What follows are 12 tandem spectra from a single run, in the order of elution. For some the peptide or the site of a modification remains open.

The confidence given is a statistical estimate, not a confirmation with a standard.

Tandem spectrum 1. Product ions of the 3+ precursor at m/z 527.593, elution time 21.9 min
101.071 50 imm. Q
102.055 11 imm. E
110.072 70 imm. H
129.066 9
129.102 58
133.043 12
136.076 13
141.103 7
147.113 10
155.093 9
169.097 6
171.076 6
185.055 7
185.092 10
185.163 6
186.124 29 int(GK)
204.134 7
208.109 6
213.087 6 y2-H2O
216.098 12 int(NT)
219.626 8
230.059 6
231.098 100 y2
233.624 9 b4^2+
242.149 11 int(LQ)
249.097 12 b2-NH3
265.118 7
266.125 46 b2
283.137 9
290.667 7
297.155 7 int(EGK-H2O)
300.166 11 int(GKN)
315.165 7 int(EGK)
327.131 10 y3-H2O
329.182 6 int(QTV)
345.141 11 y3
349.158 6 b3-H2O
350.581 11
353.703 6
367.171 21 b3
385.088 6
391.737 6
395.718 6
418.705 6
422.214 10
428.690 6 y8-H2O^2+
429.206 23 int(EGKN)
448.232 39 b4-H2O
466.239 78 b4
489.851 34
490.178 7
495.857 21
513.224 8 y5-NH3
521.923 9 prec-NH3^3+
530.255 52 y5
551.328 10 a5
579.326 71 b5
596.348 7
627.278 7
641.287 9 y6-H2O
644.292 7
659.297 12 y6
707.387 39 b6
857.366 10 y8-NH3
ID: HQTVLQNTEGKNPD
Estimated confidence: very high, 99%
Runners-up: n/a

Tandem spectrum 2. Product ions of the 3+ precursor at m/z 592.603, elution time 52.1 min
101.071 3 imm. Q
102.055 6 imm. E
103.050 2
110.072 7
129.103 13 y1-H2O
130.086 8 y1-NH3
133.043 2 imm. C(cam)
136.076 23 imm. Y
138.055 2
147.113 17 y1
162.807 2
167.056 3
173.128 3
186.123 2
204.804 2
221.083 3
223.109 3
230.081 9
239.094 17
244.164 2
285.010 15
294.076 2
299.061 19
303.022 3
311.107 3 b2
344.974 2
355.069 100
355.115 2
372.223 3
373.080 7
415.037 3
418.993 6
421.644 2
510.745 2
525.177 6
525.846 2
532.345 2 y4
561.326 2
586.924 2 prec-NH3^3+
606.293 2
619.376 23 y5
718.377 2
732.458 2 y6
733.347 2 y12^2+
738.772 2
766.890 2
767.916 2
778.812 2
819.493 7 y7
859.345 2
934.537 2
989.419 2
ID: YM(ox)C(cam)ENQDSISSK(cam)LK
Estimated confidence: moderate, 70%
Runners-up: n/a

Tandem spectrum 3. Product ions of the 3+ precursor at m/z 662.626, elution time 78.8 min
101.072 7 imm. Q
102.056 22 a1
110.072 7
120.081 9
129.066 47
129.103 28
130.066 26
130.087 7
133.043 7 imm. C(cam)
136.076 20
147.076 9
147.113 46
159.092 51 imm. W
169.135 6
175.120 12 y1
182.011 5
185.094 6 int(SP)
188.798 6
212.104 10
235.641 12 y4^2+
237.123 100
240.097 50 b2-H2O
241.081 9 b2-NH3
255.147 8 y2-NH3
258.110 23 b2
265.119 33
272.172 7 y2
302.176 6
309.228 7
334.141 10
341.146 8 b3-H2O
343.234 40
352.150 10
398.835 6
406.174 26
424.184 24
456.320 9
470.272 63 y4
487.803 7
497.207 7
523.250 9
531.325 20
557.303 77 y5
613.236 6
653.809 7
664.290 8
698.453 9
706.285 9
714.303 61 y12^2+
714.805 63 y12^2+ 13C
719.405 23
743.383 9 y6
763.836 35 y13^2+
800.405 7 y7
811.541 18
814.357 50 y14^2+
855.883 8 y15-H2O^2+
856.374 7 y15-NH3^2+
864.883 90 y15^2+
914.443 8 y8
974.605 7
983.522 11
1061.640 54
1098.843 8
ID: EQTTVTC(cam)TENGWSPTPR with a sodium ion in place of a proton (+21.982 Da); the site is not settled
Estimated confidence: high, 90%
Runners-up: n/a

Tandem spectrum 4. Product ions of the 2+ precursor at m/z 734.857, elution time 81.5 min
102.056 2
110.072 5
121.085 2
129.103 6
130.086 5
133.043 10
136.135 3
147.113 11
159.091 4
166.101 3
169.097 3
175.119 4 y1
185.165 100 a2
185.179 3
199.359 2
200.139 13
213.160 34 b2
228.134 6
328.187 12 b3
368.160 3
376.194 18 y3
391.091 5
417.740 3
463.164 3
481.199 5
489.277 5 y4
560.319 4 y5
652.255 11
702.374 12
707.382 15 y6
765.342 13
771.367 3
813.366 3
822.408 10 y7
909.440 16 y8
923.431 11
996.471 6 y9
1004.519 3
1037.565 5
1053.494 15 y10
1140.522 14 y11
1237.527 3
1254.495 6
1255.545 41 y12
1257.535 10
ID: VIDSGSSDFALSNR as its M+1 isotope
Estimated confidence: very high, 99%
Runners-up: n/a

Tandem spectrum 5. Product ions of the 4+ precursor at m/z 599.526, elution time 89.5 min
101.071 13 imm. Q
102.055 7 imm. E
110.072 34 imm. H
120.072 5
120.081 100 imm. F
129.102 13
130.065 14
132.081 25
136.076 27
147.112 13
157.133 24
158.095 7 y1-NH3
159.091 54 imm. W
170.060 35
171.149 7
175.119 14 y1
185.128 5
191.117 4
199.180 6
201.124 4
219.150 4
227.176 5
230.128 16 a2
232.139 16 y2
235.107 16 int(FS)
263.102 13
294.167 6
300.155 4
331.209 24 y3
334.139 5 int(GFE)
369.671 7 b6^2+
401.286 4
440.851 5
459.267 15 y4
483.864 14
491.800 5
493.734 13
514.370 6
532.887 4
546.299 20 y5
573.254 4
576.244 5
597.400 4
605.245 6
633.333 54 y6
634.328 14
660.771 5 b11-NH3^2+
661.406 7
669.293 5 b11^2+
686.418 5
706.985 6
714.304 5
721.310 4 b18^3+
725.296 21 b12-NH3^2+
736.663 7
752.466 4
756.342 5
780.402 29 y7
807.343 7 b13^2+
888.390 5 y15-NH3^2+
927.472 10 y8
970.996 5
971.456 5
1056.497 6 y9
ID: WAQSQHGFEHEEFFSSQVGR as its M+2 isotope
Estimated confidence: very high, 99%
Runners-up: n/a

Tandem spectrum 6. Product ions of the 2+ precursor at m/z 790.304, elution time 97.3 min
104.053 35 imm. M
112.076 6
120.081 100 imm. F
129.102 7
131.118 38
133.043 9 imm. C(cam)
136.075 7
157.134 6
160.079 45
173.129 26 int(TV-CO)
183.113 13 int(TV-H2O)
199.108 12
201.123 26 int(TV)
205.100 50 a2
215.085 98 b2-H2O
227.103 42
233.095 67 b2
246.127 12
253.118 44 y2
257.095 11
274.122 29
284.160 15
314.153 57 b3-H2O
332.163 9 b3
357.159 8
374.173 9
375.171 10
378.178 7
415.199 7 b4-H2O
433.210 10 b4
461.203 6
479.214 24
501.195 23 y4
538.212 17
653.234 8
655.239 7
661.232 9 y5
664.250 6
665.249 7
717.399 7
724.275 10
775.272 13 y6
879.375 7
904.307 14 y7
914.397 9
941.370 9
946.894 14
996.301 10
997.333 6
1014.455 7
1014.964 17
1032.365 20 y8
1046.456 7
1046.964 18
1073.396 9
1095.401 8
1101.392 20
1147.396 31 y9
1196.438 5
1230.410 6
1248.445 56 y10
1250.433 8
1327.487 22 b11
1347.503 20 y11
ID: MTVTDQENC(cam)PEFS and a sodium ion in place of a proton (+21.982 Da), position not fixed by the fragments
Estimated confidence: high, 90%
Runners-up: n/a

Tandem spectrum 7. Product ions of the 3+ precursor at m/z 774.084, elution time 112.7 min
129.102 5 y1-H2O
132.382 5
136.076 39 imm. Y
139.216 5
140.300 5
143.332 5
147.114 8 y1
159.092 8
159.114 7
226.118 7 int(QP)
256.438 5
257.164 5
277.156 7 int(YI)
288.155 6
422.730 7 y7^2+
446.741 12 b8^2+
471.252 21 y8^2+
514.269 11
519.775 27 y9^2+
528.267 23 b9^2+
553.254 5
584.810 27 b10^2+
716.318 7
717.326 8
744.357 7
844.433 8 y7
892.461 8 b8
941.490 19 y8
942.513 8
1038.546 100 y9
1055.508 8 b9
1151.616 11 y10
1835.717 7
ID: GQPREPQVYILPPPQEELTK as its M+1 isotope
Estimated confidence: high, 90%
Runners-up: n/a

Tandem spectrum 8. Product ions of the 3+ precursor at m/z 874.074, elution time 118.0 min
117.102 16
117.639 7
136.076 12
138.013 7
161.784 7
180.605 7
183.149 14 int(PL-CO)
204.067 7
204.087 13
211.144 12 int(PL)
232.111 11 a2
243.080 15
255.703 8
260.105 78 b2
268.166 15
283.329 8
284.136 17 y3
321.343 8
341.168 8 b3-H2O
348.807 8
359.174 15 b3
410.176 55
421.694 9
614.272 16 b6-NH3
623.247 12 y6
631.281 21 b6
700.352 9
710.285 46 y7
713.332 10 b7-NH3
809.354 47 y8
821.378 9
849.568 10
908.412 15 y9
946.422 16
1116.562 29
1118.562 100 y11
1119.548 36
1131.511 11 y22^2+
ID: VC(cam)VSNAVGC(cam)GPWSQPLVVSSHDHAG
Estimated confidence: high, 90%
Runners-up: n/a

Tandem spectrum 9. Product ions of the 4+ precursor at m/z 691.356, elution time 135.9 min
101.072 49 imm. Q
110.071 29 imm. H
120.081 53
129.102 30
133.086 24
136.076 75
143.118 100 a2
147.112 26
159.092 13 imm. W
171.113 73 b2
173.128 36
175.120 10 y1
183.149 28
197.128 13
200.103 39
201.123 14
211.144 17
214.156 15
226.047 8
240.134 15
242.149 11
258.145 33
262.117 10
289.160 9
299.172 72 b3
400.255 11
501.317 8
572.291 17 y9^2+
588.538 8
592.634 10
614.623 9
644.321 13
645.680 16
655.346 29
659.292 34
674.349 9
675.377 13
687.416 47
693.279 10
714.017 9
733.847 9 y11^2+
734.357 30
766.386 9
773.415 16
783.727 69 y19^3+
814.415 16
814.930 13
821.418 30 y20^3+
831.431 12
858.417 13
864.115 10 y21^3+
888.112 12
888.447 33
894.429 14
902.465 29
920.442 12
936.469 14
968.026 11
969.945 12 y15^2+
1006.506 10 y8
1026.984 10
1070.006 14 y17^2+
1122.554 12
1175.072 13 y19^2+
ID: VAQLPLSLKDNDWHHIC(cam)VAWTTR as its M+2 isotope
Estimated confidence: moderate, 80%
Runners-up: n/a

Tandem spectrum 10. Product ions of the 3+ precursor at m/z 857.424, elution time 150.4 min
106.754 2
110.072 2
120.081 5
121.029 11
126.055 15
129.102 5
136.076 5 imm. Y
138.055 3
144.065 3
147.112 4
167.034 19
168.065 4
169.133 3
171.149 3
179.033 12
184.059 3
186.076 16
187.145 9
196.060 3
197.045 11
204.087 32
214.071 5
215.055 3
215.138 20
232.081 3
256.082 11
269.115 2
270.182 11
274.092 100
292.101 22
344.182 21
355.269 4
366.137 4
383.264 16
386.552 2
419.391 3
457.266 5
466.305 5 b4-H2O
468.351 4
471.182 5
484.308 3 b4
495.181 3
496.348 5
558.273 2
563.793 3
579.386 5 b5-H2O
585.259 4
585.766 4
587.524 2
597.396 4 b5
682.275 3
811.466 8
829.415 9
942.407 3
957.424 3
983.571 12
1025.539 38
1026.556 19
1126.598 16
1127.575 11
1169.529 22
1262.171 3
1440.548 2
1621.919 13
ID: KIELIKLEGYNVYDGDEQN(deam)EVT
Estimated confidence: very low, 25%
Runners-up: KIELIKLEGYN(deam)VYDGDEQNEVT - very low, 20%; KIELIKLEGYNVYDGDEQNEVT as its M+1 isotope - very low, 5%; KIELIKLEGYNVYDGDEQ(deam)NEVT - very low, 5%
A deamidated peptide is hard to tell from a heavier isotope of the unmodified one.

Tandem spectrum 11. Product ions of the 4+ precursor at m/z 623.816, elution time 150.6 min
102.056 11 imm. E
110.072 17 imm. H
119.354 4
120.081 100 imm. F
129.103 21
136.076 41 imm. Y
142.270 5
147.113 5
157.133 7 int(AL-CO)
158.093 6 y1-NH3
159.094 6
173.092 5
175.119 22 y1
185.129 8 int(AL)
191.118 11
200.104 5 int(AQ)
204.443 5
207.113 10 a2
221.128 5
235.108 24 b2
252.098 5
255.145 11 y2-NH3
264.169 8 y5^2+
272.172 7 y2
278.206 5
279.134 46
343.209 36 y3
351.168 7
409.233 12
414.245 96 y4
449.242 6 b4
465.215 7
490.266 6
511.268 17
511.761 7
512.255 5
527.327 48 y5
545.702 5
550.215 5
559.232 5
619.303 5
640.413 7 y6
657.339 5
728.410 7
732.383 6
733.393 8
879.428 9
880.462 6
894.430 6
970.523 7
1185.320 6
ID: YALTFAEAQEAC(cam)HLSSAIIAAPR as its M+2 isotope
Estimated confidence: high, 85%
Runners-up: n/a

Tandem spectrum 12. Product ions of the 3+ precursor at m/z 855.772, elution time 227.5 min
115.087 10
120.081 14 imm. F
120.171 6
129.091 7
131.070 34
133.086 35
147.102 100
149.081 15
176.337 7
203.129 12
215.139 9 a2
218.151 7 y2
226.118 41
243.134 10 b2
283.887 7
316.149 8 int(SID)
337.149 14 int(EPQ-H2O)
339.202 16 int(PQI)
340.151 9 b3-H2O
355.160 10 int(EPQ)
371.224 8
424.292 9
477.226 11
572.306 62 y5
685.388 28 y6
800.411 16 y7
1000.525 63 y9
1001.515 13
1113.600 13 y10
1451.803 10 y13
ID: ELDFMSFLEPQIISIDLPQEAK as its M+2 isotope
Estimated confidence: high, 90%
Runners-up: n/a

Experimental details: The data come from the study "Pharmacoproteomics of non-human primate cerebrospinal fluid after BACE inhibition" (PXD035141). The sample was sourced from Macaca mulatta. CSF (50 µL) digested with LysC and trypsin by FASP, desalted on C18 STAGE tips. 1 µg peptides on EASY-nLC 1000, 50 cm C18 column, 270 min gradient, Q Exactive, top 10 fragmentation, label-free quantification. Experimental condition: material: cerebrospinal fluid. Protein digestion was performed with trypsin. MS instrument: Q Exactive | fragmentation: HCD.